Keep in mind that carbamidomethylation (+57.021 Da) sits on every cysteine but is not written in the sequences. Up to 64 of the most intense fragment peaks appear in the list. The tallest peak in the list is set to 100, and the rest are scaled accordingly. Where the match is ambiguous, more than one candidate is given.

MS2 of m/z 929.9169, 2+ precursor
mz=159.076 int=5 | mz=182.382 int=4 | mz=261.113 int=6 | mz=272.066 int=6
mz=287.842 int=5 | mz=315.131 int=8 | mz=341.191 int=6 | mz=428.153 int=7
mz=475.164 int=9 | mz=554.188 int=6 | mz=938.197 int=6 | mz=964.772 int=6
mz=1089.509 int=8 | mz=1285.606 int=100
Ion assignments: [(341.191, "y3"), (1285.606, "y11"), (315.131, "b3"), (475.164, "b4"), (159.076, "a2")]
Leading candidate: GEQCVPVCVESCIHGK
Probability correct: 90%
Also possible: nothing close
Elemental formula: C75H123N23O26S3; Theoretical neutral mass: 1857.8172 Da; Mass error: +1.1 ppm; Backbone bonds with an ion: 4 of 15; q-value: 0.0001; Taxon: Trichoplusia ni; Order taken from the database: G1-Q3, P6-I13, H14-K16

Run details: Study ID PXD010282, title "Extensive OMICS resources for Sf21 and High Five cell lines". The study covers Spodoptera frugiperda and Trichoplusia ni. Sample details: strain: High Five; material: cells; extract: tryptic peptides, high pH reversed-phase prefractionated; method: MaxQuant Andromeda peak list, HCD FTMS. Proteins were digested with trypsin. Fragment peaks have been charge-reduced to 1+ wherever their charge could be determined.